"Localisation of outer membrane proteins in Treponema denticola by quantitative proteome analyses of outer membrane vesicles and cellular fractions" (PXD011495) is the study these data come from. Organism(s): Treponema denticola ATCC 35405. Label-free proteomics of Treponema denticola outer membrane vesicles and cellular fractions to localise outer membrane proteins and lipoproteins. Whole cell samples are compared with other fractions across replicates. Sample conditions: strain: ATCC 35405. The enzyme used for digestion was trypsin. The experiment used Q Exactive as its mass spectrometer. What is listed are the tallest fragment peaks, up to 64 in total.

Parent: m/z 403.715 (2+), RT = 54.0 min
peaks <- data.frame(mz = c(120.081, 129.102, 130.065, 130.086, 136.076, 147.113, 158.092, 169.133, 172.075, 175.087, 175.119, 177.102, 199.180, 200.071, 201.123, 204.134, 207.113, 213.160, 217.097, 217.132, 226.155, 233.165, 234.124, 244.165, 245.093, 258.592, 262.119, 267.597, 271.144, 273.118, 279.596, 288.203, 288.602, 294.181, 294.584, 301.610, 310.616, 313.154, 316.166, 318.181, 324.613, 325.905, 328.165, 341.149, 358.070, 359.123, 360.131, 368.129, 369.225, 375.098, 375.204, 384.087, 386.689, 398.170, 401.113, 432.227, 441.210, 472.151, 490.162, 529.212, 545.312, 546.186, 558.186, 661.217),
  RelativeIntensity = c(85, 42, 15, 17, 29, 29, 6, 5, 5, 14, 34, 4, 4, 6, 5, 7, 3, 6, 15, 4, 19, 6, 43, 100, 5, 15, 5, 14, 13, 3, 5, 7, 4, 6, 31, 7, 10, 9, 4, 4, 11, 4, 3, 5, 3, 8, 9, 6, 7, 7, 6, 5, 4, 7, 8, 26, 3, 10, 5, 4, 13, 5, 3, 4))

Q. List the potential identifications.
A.
1. NFLGMPK (99%)

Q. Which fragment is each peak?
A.
- immonium F, 120.08
- y1-H2O, 129.10
- y1-NH3, 130.09
- y1, 147.11
- y2-H2O, 226.16
- a2, 234.12
- y2, 244.17
- b2-NH3, 245.09
- b2, 262.12
- int FLG, 318.18
- b3, 375.20
- b4, 432.23
- y5, 545.31

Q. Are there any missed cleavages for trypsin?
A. It has none.

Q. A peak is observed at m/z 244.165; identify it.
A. m/z 244.165: y2, the last 2 residues (PK), charge 1+.